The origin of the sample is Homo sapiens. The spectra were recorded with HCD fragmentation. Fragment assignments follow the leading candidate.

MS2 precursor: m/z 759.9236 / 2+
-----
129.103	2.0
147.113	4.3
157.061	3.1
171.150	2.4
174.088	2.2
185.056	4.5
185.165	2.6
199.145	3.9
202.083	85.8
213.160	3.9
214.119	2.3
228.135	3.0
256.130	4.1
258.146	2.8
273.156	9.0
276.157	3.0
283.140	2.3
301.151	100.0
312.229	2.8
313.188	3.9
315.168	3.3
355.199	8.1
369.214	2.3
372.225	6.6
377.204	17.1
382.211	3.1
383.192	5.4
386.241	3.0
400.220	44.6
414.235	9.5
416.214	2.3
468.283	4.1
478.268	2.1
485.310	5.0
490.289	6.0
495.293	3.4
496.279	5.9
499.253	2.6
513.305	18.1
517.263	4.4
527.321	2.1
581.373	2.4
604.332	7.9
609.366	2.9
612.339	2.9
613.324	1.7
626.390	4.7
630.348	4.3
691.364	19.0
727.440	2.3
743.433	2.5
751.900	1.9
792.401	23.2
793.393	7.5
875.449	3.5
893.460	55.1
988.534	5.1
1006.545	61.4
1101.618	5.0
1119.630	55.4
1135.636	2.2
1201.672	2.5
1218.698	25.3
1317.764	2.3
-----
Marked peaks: y(1)-H2O = 129.103, y(1) = 147.113, int(VV-CO) = 171.150, a(2) = 174.088, b(2)-NH3 = 185.056, int(VI-CO) = 185.165, int(VV) = 199.145, b(2) = 202.083, int(VI) = 213.160, int(NV) = 214.119, int(NI) = 228.135, y(2)-H2O = 258.146, a(3) = 273.156, y(2) = 276.157, b(3)-H2O = 283.140, b(3) = 301.151, int(VVI) = 312.229, int(NVV) = 313.188, int(SNI) = 315.168, a(4) = 372.225, y(3) = 377.204, b(4)-H2O = 382.211, b(4)-NH3 = 383.192, b(4) = 400.220, int(TSNI) = 416.214, a(5) = 485.310, y(4) = 490.289, b(5)-H2O = 495.293, b(5)-NH3 = 496.279, b(5) = 513.305, y(5) = 604.332, b(6)-NH3 = 609.366, b(6) = 626.390, y(6) = 691.364, b(7) = 727.440, y(8)-H2O = 875.449, y(8) = 893.460, y(9)-H2O = 988.534, y(9) = 1006.545, y(10)-H2O = 1101.618, y(10) = 1119.630, y(11)-NH3 = 1201.672, y(11) = 1218.698, y(12) = 1317.764
Sequence: SNVVILTTSNITEK (confidence 99%)
Mods: none
Chemical formula: C65H115N17O24
Calculated mass: 1517.8301 Da
Cleavages seen: 12 of 13
Protein: Pachytene checkpoint protein 2 homolog (TRIP13, Q15645)
Location: 291-304